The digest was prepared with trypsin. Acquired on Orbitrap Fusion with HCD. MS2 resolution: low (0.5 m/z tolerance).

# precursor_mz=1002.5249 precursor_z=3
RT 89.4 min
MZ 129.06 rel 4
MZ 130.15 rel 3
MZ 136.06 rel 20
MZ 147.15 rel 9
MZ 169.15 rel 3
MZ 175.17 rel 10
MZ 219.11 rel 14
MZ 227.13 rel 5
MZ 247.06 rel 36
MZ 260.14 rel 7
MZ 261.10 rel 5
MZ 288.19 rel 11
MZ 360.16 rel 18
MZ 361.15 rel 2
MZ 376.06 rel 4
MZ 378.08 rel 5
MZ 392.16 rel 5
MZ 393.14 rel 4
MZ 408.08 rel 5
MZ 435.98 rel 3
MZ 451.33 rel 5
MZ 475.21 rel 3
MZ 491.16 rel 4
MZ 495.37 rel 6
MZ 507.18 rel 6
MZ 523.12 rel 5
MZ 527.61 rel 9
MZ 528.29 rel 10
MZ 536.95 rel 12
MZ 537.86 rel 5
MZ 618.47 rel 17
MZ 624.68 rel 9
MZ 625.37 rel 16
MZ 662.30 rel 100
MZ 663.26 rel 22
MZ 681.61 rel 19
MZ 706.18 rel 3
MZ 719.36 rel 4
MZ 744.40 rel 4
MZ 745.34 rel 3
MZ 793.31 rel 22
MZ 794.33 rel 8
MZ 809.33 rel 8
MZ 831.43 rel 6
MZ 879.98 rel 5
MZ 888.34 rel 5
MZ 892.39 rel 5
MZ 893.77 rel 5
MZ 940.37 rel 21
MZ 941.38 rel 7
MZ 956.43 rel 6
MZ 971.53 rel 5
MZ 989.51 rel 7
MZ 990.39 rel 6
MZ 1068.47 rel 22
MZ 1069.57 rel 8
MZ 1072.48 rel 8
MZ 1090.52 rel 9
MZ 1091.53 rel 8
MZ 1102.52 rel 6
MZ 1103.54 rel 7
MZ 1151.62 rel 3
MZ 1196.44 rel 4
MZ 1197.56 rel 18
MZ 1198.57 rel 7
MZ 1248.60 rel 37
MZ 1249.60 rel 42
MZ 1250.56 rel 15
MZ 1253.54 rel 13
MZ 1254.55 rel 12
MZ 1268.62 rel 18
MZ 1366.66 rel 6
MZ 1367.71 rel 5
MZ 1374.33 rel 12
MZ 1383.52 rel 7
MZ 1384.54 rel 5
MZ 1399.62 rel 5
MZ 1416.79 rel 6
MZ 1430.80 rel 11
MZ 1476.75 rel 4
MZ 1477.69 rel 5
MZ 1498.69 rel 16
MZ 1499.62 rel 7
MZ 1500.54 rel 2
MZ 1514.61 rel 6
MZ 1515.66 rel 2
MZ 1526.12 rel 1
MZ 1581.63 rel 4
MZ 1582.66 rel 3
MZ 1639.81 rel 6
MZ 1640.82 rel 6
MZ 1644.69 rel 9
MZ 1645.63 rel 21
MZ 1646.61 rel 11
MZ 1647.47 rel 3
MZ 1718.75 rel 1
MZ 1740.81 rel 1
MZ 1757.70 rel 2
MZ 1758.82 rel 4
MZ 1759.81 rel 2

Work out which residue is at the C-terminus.
K = lysine.

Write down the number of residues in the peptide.
The peptide has 25 residues.

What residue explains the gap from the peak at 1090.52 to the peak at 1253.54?
The peaks are 163.02 apart, matching tyrosine (Y) with residue mass 163.06.

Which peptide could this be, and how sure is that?
RFQAQSLGTTYIYDIPEMFRQSLIK
Conf.: 0.99

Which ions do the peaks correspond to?
imm Y 136.06, y1 147.15, y2 260.14, b6^2+ 360.16, b9^2+ 495.37, b10-H2O^2+ 536.95, b11-H2O^2+ 618.47, y11^2+ 681.61, y6 744.40, b7 831.43, b8 888.34, b9-H2O 971.53, b9 989.51, b10-H2O 1072.48, b10 1090.52, y9 1151.62, y10 1248.60, b11 1253.54, b11 iso1 1254.55, b12 1366.66, b12 iso1 1367.71, y12 1476.75, y13 1639.81, y13 iso1 1640.82, b14 1644.69, b15 1757.70

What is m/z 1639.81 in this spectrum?
What appears at m/z 1639.81 is y13, namely the last 13 residues (YDIPEMFRQSLIK), charge 1+.

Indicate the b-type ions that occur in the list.
b6, b7, b8, b9, b10, b11, b12, b14 and b15.

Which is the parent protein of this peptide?
Acetyl-CoA carboxylase 1 (Acaca, Q5SWU9), residues 1586 to 1610.

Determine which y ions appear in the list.
y1, y2, y6, y9, y10, y11, y12 and y13.